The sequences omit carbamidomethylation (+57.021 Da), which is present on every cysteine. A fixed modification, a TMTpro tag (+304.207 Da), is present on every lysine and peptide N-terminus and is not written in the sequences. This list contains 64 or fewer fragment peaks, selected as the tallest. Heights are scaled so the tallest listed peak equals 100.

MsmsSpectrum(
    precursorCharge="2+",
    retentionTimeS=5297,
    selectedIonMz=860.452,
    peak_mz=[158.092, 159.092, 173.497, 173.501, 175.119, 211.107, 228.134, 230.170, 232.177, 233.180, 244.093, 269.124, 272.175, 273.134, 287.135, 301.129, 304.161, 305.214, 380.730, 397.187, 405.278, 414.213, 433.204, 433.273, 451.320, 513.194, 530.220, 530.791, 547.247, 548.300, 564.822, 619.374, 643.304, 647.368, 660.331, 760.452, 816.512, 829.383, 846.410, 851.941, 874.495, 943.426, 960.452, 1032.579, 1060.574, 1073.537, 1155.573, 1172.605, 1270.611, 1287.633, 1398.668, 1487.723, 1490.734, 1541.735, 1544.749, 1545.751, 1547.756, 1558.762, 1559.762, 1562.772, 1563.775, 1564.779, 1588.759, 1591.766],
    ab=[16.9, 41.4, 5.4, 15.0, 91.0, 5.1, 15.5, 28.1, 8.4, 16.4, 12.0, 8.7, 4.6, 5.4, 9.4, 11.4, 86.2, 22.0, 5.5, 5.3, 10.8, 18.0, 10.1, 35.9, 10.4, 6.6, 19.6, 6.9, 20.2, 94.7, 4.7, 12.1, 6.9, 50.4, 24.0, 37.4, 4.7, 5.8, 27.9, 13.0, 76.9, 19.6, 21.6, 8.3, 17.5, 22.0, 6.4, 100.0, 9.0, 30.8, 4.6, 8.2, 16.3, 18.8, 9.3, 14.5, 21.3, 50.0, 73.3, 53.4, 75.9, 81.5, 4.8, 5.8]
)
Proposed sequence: QDVLNWLNEER, probability 0.99
Modifications: only the fixed ones
Formula: C69[13C]7H119N19[15N]2O24
Bonds covered: 10 of 10
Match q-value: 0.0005
Protein match: Protein phosphatase 6, regulatory subunit 3 (Ppp6r3, A0ABK0LZ23)
Residues: 180-190
Protein's organism: Rattus norvegicus
Neutral mass: 1718.889 Da
Annotated peaks:
175.119,y1+ +R
304.161,y2+ +E
433.204,y3+ +E
547.247,y4+ +N
660.331,y5+ +L
846.410,y6+ +W
960.452,y7+ +N
1073.537,y8+ +L
1172.605,y9+ +V
1287.633,y10+ +D
433.273,b1+ +Q
548.300,b2+ +D
647.368,b3+ +V
760.452,b4+ +L
874.495,b5+ +N
1060.574,b6+ +W
158.092,y1-NH3+
287.135,y2-NH3+
530.220,y4-NH3+
643.304,y5-NH3+
829.383,y6-NH3+
943.426,y7-NH3+
1155.573,y9-NH3+
1270.611,y10-NH3+
405.278,a1+
619.374,a3+
1032.579,a6+
851.941,precursor-NH3++
228.134,int. LN
244.093,int. NE
273.134,int. NW-CO
301.129,int. NW
414.213,int. LNW
159.092,imm. W
305.214,tag ion

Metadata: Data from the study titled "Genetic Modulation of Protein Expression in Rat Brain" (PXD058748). organism=Rattus norvegicus. Sample conditions: material: whole brain. The digesting enzyme was trypsin. Instrument: Orbitrap Fusion, HCD.